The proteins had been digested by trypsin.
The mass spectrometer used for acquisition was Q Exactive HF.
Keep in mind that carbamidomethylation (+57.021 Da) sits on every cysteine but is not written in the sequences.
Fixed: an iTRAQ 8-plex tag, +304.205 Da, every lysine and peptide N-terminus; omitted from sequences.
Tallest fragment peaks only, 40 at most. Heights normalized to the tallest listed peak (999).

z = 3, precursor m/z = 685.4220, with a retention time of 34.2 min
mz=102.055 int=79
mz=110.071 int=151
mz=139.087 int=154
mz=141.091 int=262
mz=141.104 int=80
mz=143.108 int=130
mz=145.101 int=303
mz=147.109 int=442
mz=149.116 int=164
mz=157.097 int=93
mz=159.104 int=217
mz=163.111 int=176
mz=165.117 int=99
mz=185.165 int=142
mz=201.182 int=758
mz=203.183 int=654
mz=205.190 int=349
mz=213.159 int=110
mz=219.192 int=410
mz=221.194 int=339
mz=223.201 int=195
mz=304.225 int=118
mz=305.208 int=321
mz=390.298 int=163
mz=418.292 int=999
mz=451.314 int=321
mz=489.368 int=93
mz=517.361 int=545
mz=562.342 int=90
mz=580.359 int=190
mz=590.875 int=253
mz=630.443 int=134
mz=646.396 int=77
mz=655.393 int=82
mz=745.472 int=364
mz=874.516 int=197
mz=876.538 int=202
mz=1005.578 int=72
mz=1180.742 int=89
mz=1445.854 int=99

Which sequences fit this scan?
LVIDEPAKEK
Confidence: high
Close rivals: none found

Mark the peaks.
418.292 -> b1, 517.361 -> b2, 745.472 -> b4, 305.208 -> tag ion, 451.314 -> y1, 590.875 -> y5^2, 874.516 -> b5, 580.359 -> y2, 390.298 -> a1, 630.443 -> b3, 489.368 -> a2, 562.342 -> y2-H2O, 1180.742 -> y5, 655.393 -> y6^2, 102.055 -> E immonium, 646.396 -> y6-H2O^2

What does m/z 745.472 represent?
Identity of m/z 745.472: b4 - the first 4 residues (LVID), charge 1+.